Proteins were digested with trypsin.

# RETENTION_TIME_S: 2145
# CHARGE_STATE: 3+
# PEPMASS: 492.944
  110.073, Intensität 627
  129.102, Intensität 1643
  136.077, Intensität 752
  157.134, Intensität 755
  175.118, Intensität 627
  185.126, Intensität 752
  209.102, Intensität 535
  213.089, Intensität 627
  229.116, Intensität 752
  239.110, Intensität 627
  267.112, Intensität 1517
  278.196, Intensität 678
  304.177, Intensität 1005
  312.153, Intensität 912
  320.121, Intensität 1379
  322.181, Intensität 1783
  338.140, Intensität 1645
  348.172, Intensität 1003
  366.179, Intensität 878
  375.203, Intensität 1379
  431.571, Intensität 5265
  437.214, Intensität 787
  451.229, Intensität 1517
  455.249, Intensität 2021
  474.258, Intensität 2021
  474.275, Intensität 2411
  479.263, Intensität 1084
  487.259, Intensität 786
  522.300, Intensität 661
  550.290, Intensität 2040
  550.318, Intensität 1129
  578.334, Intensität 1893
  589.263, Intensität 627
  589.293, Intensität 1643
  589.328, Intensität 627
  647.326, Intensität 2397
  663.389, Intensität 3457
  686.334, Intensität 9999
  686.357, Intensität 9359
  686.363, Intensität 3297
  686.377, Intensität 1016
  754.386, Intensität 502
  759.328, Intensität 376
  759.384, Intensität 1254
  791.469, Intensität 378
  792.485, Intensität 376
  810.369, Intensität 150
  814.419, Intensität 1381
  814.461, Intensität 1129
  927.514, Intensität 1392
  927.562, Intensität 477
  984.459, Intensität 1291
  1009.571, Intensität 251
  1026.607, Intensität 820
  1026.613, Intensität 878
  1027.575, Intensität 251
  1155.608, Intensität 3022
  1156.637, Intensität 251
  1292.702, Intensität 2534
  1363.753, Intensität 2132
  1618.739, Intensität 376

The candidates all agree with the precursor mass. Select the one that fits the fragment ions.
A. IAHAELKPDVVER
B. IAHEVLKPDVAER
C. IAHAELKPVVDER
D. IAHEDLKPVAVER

B - IAHEVLKPDVAER. Per candidate, the matched b and y ions number 5 for A, 15 for B, 5 for C and 8 for D.

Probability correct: 99%
Assignments: y1 (175.118); y3 (375.203); y4 (474.275); y5 (589.293); y6 (686.357); y8 (927.514); y9 (1026.607); y11 (1292.702); y11^3+ (431.571); y12 (1363.753); y12^3+ (455.249); b2 (185.126); b3 (322.181); b4 (451.229); b5 (550.290); b6 (663.389); b7 (791.469); y9-17 (1009.571); b3-18 (304.177); b11-17 (1156.637); b11-18^2+ (578.334); a2 (157.134); a5 (522.300); parent-17^3+ (487.259); internal-AH (209.102); internal-PD (213.089); internal-EV (229.116); internal-PDV (312.153); internal-HEV (366.179); internal-AHEV (437.214); internal-HEVL (479.263); immonium H (110.073)